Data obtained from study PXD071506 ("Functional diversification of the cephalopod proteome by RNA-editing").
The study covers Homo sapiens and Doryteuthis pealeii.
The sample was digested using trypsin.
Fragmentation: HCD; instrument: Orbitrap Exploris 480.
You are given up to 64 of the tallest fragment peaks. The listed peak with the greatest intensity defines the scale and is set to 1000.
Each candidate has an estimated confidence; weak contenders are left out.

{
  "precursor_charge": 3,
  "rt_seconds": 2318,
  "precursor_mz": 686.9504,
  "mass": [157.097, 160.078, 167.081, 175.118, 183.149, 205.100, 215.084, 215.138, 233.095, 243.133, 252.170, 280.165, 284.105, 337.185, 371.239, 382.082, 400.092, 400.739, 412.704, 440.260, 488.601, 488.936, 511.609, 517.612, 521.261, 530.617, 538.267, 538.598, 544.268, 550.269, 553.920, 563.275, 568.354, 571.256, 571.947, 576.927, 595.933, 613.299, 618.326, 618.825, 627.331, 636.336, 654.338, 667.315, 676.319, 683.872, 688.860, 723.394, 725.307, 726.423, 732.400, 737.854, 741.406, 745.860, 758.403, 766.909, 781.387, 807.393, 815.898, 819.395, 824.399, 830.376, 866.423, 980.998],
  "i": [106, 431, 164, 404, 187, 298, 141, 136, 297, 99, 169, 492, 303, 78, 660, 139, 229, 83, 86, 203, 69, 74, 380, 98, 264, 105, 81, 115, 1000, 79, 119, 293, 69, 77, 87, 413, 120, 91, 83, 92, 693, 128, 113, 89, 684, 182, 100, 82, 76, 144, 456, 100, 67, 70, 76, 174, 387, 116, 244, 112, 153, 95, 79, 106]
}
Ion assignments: {"175.118": "y1 +R", "371.239": "y3 +PV", "824.399": "y7", "412.704": "y7(2+)", "613.299": "y11(2+)", "725.307": "y13(2+) +GS[+79.9663]", "830.376": "y15(2+) +PI", "553.920": "y15(3+)", "233.095": "b2 +MT", "400.092": "b3 +S[+79.9663]", "440.260": "y4-98", "568.354": "y5-98", "726.423": "y7-98", "676.319": "y13-98(2+)", "781.387": "y15-98(2+)", "215.084": "b2-18", "382.082": "b3-18", "205.100": "a2"}
Putative peptide: MTS[+79.9663]PIGS[+79.9663]GSEKSAKS[+79.9663]PVR - 0.90; MTS[+79.9663]PIGSGS[+79.9663]EKSAKS[+79.9663]PVR - 0.05
Localization is not certain.
Mods: phosphorylation on S3, phosphorylation on S7 and phosphorylation on S15
Calculated monoisotopic mass: 2057.8295 Da
Mass error: -0.1 ppm
Backbone bonds with an ion: 7 of 17
Order taken from the database: M1-T2, P4-I5, G6-S7, G8-K11, S12-S15, P16-V17